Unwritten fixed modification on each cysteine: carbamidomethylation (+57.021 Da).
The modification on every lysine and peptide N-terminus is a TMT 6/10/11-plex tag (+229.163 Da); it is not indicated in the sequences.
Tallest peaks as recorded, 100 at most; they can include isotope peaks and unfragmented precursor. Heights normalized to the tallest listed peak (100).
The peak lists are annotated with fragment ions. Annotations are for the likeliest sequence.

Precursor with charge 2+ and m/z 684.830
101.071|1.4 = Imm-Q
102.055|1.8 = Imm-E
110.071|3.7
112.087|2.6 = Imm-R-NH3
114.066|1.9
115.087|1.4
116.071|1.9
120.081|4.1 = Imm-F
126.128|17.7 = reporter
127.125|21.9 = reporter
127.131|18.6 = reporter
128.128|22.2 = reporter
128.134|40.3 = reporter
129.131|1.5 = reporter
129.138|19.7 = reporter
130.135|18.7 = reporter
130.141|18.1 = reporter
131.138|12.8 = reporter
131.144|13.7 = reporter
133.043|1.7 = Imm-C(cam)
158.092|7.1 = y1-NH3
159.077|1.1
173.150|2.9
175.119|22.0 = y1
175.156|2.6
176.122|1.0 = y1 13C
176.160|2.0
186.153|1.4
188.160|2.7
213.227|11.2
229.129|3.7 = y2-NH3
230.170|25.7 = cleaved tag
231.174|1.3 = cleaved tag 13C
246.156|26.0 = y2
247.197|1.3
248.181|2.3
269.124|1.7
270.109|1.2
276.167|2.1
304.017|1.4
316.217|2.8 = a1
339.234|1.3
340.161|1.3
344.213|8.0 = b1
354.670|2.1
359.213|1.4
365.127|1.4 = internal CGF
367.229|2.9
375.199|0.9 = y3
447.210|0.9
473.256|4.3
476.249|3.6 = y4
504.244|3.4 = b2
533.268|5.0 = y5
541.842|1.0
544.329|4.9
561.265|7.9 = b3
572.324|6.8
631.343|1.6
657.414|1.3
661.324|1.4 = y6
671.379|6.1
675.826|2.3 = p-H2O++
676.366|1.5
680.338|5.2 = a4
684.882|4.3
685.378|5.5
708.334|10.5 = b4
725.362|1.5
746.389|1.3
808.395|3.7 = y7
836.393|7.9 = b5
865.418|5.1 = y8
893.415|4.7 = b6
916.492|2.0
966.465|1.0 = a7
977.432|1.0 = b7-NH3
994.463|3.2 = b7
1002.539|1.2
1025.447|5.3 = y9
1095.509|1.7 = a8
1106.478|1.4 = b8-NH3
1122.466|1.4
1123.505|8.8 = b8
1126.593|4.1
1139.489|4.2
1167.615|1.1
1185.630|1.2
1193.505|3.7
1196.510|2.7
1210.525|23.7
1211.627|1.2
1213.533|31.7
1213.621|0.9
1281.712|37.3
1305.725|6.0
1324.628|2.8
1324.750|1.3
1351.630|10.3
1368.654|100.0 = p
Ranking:
1. NCGFQGTEAR: confident
Molecular formula: C53[13C]4H90N17[15N]O19S; Monoisotopic mass: 1367.6455 Da; Cleavages seen: 9 of 9; Protein match: Transcription factor Gibbin (AHDC1, Q5TGY3); Protein's organism: Homo sapiens; Neutral mass: 1367.645 Da

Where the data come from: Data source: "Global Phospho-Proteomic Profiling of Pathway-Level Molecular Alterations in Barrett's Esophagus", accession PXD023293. organism=Homo sapiens. Conditions of this sample: material: esophageal biopsy; multiplexed: Barrett's esophagus, paired adjacent normal and non-Barrett's control biopsies. Protease for the digest: trypsin. Recorded on Q Exactive HF-X. Peaks come from MaxQuant's processed lists, in which most multiply charged fragments are given as 1+.